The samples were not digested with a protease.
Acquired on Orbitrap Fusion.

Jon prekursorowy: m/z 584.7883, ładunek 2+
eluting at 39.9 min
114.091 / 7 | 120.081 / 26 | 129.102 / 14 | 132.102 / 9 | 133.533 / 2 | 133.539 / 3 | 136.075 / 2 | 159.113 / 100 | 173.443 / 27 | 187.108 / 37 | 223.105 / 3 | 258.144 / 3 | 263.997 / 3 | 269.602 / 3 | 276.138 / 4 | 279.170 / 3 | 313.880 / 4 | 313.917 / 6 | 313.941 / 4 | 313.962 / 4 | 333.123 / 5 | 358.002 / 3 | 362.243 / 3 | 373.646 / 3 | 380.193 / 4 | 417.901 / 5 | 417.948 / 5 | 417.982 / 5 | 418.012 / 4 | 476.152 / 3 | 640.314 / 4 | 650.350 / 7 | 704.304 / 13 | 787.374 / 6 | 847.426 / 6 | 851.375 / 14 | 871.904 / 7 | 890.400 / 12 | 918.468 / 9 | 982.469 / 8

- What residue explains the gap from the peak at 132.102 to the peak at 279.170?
  The peaks are 147.068 apart, matching phenylalanine (F) with residue mass 147.068.

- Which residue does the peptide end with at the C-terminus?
  L/I, that is, leucine or isoleucine.

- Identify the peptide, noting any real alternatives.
  SVANM[Oxidation]KENFL
Estimated confidence: 99%

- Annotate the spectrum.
  y1 +L 132.102, y2 +F 279.170, y5 +KEN 650.350, y8 +ANM[Oxidation] 982.469, b2 +SV 187.108, b3 +A 258.144, b8 890.400, y1-H2O 114.091, y7-CH4SO 847.426, y8-CH4SO 918.468, a2 159.113, internal M[Oxidation]K 276.138, internal ANM[Oxidation] 333.123, imm. F 120.081

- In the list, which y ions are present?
  y1, y2, y5 and y8.